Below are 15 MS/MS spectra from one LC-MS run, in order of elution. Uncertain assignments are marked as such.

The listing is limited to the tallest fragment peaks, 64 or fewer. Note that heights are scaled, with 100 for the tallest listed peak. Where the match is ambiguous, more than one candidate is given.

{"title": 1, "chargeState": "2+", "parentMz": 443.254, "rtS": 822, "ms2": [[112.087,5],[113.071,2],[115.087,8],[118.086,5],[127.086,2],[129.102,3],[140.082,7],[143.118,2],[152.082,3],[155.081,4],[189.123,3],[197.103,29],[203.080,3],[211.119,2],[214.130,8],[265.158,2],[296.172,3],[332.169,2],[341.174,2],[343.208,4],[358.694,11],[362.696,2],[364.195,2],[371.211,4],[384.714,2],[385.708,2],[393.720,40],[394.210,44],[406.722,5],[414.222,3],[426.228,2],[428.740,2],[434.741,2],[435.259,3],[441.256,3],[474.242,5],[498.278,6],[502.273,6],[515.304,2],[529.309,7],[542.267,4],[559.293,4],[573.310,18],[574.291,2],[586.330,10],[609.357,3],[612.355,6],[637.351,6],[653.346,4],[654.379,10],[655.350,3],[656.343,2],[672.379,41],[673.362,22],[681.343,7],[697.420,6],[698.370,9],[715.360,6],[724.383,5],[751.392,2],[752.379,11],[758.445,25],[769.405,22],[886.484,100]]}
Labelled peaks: 112.087 = immonium R-NH3 | 118.086 = y1+ | 197.103 = b2-NH3+ | 214.130 = b2+ | 296.172 = b3-NH3+ | 384.714 = b8++ | 434.741 = p-NH3++ | 441.256 = b5+ | 498.278 = b6+ | 502.273 = y5+ | 573.310 = y6+ | 637.351 = b7-NH3+ | 654.379 = b7+ | 655.350 = y7-NH3+ | 672.379 = y7+ | 751.392 = b8-NH3+
Peptide matches:
* GRVAGGRNV | secure
Mods: none
Theoretical neutral mass: 884.4940 Da
Explained intensity: 26%
Residues whose order the peaks leave open: G1-R2
Looks chimeric with: GRSGPSRAV (2+, m/z 443.75): 189.123 = y2+ | 529.309 = y5+ | 542.267 = b6+ | 586.330 = y6+ | 673.362 = y7+ | 698.370 = b7+ | 769.405 = b8+

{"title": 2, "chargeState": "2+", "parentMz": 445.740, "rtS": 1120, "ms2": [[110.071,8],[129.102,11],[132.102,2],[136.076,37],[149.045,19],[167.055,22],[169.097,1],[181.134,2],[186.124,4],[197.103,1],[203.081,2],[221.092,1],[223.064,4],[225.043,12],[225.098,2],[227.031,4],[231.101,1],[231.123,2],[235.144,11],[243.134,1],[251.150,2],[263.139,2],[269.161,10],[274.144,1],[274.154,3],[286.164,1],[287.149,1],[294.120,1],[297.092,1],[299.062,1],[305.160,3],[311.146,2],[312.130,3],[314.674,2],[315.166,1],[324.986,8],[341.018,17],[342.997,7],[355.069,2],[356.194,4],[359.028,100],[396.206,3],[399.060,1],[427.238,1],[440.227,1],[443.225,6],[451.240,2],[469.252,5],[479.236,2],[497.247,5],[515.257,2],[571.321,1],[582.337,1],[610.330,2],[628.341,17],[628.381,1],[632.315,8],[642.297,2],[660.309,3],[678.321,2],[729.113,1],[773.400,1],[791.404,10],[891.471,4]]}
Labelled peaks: 110.071 = immonium H | 132.102 = y1+ | 136.076 = immonium Y | 235.144 = a2+ | 251.150 = y2-H2O+ | 263.139 = b2+ | 269.161 = y2+ | 286.164 = y5++ | 294.120 = internal SSH-H2O | 312.130 = internal SSH | 314.674 = y6++ | 356.194 = y3+ | 396.206 = y7++ | 440.227 = internal KSSH | 443.225 = y4+ | 571.321 = y5+ | 610.330 = y6-H2O+ | 628.341 = y6+ | 773.400 = y7-H2O+ | 791.404 = y7+
Peptide matches:
* VYGKSSHL | secure
Mods: none
Theoretical neutral mass: 889.4658 Da
Explained intensity: 30%
Residues whose order the peaks leave open: none

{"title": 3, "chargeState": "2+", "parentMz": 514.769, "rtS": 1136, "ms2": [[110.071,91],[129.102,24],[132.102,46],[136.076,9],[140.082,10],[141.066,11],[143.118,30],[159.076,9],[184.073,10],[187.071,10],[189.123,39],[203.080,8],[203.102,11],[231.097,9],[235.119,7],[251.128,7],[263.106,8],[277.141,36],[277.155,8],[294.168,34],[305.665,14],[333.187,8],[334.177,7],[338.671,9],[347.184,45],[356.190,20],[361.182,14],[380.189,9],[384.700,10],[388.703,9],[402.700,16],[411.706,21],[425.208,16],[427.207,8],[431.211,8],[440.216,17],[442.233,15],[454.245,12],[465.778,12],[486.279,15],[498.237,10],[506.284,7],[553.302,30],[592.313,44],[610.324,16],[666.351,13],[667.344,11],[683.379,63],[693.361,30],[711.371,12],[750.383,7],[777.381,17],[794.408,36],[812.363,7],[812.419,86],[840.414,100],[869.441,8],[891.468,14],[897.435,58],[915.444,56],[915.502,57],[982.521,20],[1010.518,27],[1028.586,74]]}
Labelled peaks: 110.071 = immonium H | 132.102 = y1+ | 141.066 = internal GT-H2O | 159.076 = internal GT | 187.071 = internal EG | 189.123 = y2+ | 203.102 = internal TE-CO | 231.097 = internal TE | 277.141 = b2-NH3+ | 277.155 = b4++ | 294.168 = b2+ | 305.665 = b5++ | 347.184 = b6-H2O++ | 356.190 = b6++ | 411.706 = b7-H2O++ | 425.208 = b3+ | 440.216 = b8-H2O++ | 553.302 = b4+ | 592.313 = b5-H2O+ | 610.324 = b5+ | 683.379 = a6+ | 693.361 = b6-H2O+ | 711.371 = b6+ | 812.419 = a7+ | 840.414 = b7+ | 869.441 = a8+ | 891.468 = y8+ | 897.435 = b8+
Peptide matches:
* HRMKGTEGL | secure
Mods: none
Theoretical neutral mass: 1027.5233 Da
Explained intensity: 60%
Residues whose order the peaks leave open: none

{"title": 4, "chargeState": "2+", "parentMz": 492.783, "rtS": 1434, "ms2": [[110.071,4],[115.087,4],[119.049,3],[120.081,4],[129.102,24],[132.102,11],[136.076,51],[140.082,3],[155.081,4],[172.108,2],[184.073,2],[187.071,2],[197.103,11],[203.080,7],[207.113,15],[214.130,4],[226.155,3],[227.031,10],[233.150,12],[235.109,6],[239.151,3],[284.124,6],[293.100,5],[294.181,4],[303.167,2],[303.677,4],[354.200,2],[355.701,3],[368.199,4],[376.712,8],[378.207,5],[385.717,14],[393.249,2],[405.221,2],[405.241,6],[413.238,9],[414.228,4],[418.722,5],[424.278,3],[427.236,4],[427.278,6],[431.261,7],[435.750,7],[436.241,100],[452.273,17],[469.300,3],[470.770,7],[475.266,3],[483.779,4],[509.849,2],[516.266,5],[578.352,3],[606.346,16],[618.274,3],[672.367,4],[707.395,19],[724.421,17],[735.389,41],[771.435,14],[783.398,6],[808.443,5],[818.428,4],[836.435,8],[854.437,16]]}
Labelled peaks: 132.102 = y1+ | 197.103 = b2-NH3+ | 214.130 = b2+ | 233.150 = y2+ | 284.124 = internal PGE | 303.677 = b6-NH3++ | 368.199 = b7-NH3++ | 376.712 = b7++ | 418.722 = b8-NH3++ | 427.236 = b8++ | 452.273 = b4-NH3+ | 469.300 = b4+ | 483.779 = p-H2O++ | 516.266 = y5+ | 606.346 = b6-NH3+ | 672.367 = y6+ | 735.389 = b7-NH3+ | 771.435 = y7+ | 836.435 = b8-NH3+
Peptide matches:
* GRVRPGETL | secure
Mods: none
Theoretical neutral mass: 983.5512 Da
Explained intensity: 31%
Residues whose order the peaks leave open: G1-R2, P5-E7

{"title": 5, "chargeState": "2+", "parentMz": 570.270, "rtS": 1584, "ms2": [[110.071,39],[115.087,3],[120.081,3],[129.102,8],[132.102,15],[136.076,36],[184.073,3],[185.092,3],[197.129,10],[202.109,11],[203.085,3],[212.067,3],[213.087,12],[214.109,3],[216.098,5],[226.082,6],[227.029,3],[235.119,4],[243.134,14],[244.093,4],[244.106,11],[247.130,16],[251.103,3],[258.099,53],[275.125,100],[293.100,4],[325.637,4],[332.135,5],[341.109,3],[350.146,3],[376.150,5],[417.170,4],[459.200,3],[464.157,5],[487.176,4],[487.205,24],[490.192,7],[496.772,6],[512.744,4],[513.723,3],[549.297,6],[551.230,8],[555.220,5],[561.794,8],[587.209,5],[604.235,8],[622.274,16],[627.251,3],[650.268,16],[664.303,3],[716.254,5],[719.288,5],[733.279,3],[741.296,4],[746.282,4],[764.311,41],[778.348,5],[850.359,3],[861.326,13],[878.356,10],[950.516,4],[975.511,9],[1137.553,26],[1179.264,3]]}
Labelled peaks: 132.102 = y1+ | 136.076 = immonium Y | 243.134 = y2-H2O+ | 459.200 = y4-NH3+ | 664.303 = b5+ | 778.348 = b6+
Peptide matches:
* RYESQNTEL | probable
Mods: none
Theoretical neutral mass: 1138.5255 Da
Explained intensity: 12%
Residues whose order the peaks leave open: R1-Q5, T7-E8

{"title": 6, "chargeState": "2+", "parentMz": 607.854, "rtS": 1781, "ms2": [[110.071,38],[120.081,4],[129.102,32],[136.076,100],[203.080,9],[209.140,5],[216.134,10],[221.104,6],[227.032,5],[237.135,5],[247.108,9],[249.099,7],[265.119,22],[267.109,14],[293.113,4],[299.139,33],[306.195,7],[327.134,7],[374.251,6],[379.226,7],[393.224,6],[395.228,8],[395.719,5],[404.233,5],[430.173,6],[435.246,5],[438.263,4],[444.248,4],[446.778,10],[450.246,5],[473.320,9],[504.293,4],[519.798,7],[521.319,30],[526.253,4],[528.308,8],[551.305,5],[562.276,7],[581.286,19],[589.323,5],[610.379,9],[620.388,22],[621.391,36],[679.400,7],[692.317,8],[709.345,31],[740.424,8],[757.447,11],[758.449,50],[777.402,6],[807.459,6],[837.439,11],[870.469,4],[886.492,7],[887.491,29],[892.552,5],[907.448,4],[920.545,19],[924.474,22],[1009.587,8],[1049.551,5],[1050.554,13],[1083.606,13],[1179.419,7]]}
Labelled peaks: 110.071 = immonium H | 136.076 = immonium Y | 395.228 = b6-H2O++ | 395.719 = b6-NH3++ | 404.233 = b6++ | 551.305 = b4+ | 679.400 = b5+ | 807.459 = b6+ | 892.552 = a7+ | 920.545 = b7+ | 1083.606 = b8+
Peptide matches:
* HRKEKQLYL | probable
Mods: none
Theoretical neutral mass: 1213.6931 Da
Explained intensity: 25%
Residues whose order the peaks leave open: H1-E4
Looks chimeric with: YYEHVKARF (2+, m/z 606.81): 327.134 = b2+ | 393.224 = y3+ | 521.319 = y4+ | 620.388 = y5+ | 757.447 = y6+ | 886.492 = y7+ | 1049.551 = y8+

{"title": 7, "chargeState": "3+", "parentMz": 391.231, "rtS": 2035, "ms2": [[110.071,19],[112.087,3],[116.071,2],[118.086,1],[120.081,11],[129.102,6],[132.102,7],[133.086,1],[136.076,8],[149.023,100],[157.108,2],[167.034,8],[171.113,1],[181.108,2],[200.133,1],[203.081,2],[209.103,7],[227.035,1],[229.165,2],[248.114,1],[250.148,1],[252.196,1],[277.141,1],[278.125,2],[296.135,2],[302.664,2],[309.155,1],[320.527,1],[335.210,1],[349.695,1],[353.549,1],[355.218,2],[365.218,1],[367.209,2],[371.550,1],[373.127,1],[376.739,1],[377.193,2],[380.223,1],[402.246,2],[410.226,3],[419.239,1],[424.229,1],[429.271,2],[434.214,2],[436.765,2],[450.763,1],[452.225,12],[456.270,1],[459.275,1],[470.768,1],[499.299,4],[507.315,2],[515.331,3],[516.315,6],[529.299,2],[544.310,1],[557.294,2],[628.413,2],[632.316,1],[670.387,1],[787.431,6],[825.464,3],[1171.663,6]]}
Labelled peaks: 112.087 = immonium R-NH3 | 116.071 = y1+ | 120.081 = immonium F | 157.108 = b2++ | 410.226 = b3-NH3+ | 450.763 = b7++ | 499.299 = y4+ | 557.294 = b4-NH3+ | 787.431 = b6+
Peptide matches:
* RRNFVNIRP | probable
Mods: none
Theoretical neutral mass: 1170.6734 Da
Explained intensity: 12%
Residues whose order the peaks leave open: N3-V5

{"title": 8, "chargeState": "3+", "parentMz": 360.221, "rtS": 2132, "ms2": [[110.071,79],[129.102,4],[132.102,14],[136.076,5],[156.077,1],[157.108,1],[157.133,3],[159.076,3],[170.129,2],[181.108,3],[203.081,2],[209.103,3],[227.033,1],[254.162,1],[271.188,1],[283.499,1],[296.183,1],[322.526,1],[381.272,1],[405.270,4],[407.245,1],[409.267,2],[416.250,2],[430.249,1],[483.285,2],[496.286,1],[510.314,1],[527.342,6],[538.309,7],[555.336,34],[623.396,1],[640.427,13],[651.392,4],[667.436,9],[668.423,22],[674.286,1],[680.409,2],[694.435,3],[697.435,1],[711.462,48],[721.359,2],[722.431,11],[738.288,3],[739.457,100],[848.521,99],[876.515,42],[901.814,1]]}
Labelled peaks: 110.071 = immonium H | 132.102 = y1+ | 157.108 = b2++ | 181.108 = internal AH-CO | 209.103 = internal AH | 296.183 = b2-NH3+ | 409.267 = b3-NH3+ | 430.249 = b7-NH3++ | 527.342 = a4+ | 538.309 = b4-NH3+ | 555.336 = b4+ | 640.427 = a5+ | 651.392 = b5-NH3+ | 668.423 = b5+ | 711.462 = a6+ | 722.431 = b6-NH3+ | 739.457 = b6+ | 848.521 = a7+ | 876.515 = b7+
Peptide matches:
* RRIEIAHAL | secure
Mods: none
Theoretical neutral mass: 1077.6407 Da
Explained intensity: 89%
Residues whose order the peaks leave open: I3-E4

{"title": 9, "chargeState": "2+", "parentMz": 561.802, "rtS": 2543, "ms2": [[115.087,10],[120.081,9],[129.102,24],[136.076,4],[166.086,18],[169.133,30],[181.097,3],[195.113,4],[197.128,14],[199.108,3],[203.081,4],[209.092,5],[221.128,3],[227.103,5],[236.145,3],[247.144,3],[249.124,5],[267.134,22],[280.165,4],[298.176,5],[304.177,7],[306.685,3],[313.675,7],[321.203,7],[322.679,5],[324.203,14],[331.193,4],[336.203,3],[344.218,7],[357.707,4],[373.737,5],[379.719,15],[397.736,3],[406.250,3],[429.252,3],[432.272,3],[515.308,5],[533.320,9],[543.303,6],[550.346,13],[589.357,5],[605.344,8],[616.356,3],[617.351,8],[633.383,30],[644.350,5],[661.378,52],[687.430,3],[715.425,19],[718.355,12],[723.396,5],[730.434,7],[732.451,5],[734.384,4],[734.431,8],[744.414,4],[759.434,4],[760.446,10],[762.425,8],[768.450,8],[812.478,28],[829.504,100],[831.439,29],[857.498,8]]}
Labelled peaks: 136.076 = immonium Y | 605.344 = y5+ | 734.384 = y6+ | 831.439 = y7+
Peptide matches:
* KYPEMVSRI | probable
Mods: none
Theoretical neutral mass: 1121.5903 Da
Explained intensity: 7%
Residues whose order the peaks leave open: K1-Y2, M5-I9

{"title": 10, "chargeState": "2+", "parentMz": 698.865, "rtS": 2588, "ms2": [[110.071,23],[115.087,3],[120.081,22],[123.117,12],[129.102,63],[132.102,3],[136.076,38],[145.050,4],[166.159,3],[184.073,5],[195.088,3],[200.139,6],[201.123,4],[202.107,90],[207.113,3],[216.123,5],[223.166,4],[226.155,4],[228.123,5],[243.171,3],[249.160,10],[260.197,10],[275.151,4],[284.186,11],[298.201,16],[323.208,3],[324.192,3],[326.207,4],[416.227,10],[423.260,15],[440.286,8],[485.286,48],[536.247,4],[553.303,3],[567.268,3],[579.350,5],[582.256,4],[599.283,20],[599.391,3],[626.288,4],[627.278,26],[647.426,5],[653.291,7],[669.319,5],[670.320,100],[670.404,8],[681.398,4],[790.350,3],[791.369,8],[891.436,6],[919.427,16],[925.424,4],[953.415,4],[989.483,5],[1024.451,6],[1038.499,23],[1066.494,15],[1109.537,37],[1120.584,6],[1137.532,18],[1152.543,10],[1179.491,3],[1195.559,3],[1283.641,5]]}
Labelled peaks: 120.081 = immonium F | 132.102 = y1+ | 136.076 = immonium Y | 243.171 = y2-NH3+ | 249.160 = a2+ | 260.197 = y2+ | 791.369 = b6+ | 891.436 = a7+ | 919.427 = b7+ | 1038.499 = a8+ | 1066.494 = b8+ | 1109.537 = a9+ | 1120.584 = y9+ | 1137.532 = b9+ | 1283.641 = y10+
Peptide matches:
* IYQDRDQFAKL | secure
Mods: none
Theoretical neutral mass: 1395.7147 Da
Explained intensity: 27%
Residues whose order the peaks leave open: Q3-D6

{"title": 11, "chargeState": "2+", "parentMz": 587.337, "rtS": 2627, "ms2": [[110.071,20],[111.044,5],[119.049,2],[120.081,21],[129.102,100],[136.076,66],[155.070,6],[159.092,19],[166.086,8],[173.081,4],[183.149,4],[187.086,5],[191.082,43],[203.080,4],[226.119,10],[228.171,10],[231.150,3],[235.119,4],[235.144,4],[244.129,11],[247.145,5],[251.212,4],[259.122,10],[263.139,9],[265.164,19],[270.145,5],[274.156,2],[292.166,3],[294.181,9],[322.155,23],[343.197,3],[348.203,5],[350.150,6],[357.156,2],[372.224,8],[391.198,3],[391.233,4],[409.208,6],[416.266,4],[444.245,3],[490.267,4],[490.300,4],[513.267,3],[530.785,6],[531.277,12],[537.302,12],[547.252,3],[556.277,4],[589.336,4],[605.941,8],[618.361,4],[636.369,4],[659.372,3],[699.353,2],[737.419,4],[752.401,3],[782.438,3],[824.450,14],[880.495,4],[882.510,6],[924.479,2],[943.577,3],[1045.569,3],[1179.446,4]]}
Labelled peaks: 120.081 = immonium F | 136.076 = immonium Y | 166.086 = y1+ | 274.156 = b2-H2O+ | 292.166 = b2+ | 294.181 = y2+ | 391.198 = y3-H2O+ | 391.233 = b3+ | 409.208 = y3+ | 490.267 = internal KVFD | 490.300 = internal YVKV | 556.277 = y4+ | 880.495 = b7+ | 882.510 = y7+ | 1045.569 = y8+
Peptide matches:
* KYVKVFDKF | secure
Mods: none
Theoretical neutral mass: 1172.6594 Da
Explained intensity: 24%
Residues whose order the peaks leave open: K4-V5

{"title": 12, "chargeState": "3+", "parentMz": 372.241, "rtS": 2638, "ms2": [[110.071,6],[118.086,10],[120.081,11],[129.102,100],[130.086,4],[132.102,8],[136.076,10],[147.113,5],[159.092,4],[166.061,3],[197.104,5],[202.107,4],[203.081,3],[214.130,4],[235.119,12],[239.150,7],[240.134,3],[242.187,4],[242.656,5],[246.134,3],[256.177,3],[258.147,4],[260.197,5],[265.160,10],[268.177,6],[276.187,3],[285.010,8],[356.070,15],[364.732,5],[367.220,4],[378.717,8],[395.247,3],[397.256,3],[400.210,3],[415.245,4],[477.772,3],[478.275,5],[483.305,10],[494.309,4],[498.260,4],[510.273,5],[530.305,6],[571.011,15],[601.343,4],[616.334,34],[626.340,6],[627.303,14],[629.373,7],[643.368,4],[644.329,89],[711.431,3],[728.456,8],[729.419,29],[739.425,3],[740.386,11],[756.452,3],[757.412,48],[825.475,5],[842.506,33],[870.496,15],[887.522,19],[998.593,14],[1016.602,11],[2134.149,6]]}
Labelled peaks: 120.081 = immonium F | 132.102 = y1+ | 268.177 = b2-NH3+ | 415.245 = b3-NH3+ | 483.305 = b8-H2O++ | 626.340 = b5-NH3+ | 643.368 = b5+ | 728.456 = a6+ | 739.425 = b6-NH3+ | 756.452 = b6+
Peptide matches:
* KRFPNIKVI | probable
Mods: none
Theoretical neutral mass: 1113.7022 Da
Explained intensity: 9%
Residues whose order the peaks leave open: K1-N5, K7-V8

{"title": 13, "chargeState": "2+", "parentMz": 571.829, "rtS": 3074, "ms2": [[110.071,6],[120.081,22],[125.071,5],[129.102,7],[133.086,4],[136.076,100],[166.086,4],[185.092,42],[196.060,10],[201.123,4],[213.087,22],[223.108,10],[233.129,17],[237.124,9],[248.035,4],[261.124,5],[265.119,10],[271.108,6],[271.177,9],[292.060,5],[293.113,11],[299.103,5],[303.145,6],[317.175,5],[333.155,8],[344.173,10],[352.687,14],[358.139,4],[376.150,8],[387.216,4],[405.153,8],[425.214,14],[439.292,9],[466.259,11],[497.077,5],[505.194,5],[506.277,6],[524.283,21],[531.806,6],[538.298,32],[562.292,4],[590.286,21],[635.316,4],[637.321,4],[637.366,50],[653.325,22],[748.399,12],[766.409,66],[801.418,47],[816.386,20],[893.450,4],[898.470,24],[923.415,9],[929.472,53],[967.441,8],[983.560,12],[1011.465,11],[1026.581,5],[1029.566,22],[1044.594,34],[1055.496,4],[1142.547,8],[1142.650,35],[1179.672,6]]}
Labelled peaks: 136.076 = immonium Y | 344.173 = b5-NH3++ | 352.687 = b5++ | 439.292 = y4+ | 506.277 = b8++ | 590.286 = b4-NH3+ | 801.418 = b6+ | 898.470 = b7+ | 1142.650 = p+
Peptide matches:
* RRMYPPPLI | favoured
Looks chimeric with: DPYEVSYRI (2+, m/z 571.28): 213.087 = b2+ | 376.150 = b3+ | 505.194 = b4+ | 538.298 = y4+ | 637.366 = y5+ | 766.409 = y6+ | 929.472 = y7+

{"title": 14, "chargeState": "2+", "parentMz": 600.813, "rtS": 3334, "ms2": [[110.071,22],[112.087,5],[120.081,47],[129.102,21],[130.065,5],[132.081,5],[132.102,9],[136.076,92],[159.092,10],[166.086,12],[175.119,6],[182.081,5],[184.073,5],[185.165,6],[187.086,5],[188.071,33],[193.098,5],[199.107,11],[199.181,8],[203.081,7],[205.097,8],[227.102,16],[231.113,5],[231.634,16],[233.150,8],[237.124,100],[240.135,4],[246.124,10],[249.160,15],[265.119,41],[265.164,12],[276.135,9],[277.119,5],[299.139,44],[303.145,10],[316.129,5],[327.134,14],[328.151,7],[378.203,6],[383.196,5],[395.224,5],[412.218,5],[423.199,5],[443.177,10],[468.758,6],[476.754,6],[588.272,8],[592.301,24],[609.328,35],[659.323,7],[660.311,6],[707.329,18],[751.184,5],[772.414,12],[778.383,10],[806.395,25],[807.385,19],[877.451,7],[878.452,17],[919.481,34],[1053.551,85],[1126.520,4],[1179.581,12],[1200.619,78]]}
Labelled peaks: 112.087 = immonium R-NH3 | 120.081 = immonium F | 136.076 = immonium Y | 166.086 = y1+ | 237.124 = a2+ | 265.119 = b2+ | 378.203 = b3+ | 412.218 = y6++ | 468.758 = y7++ | 592.301 = b5+ | 609.328 = y4+ | 707.329 = y5-NH3+ | 806.395 = y6-NH3+ | 919.481 = y7-NH3+ | 1200.619 = p+
Peptide matches:
* TYLVDMRRF | probable
Mods: none
Theoretical neutral mass: 1199.6121 Da
Explained intensity: 48%
Residues whose order the peaks leave open: T1-Y2, V4-D5, M6-R8

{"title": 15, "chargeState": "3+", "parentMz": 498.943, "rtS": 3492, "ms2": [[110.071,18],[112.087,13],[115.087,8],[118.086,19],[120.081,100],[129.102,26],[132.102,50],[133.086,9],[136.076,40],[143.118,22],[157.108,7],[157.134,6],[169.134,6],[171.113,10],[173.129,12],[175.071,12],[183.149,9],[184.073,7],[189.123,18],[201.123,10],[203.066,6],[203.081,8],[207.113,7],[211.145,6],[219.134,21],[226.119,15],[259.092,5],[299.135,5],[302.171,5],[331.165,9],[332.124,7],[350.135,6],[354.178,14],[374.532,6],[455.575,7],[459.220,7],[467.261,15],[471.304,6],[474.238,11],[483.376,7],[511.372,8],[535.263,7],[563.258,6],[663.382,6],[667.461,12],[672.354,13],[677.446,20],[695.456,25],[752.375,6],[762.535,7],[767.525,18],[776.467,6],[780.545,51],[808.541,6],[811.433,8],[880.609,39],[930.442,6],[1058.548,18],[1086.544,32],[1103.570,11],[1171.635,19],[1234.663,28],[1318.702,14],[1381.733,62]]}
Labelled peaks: 112.087 = immonium R-NH3 | 120.081 = immonium F | 132.102 = y1+ | 136.076 = immonium Y | 474.238 = b7++ | 535.263 = a4+ | 563.258 = b4+ | 663.382 = y5+ | 776.467 = y6+ | 930.442 = b7-NH3+ | 1086.544 = b8-NH3+ | 1103.570 = b8+
Peptide matches:
* RYNERLDRLFI | secure
Mods: none
Theoretical neutral mass: 1493.8103 Da
Explained intensity: 29%
Residues whose order the peaks leave open: R1-E4, L9-F10

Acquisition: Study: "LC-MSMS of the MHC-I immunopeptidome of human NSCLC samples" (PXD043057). Sample source (organism): Homo sapiens. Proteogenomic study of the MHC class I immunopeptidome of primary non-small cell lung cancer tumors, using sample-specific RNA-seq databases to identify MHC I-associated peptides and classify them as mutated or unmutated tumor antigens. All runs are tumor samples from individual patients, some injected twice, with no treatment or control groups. No protease was used to prepare these peptides. Measurements were performed with orbitrap as the instrument.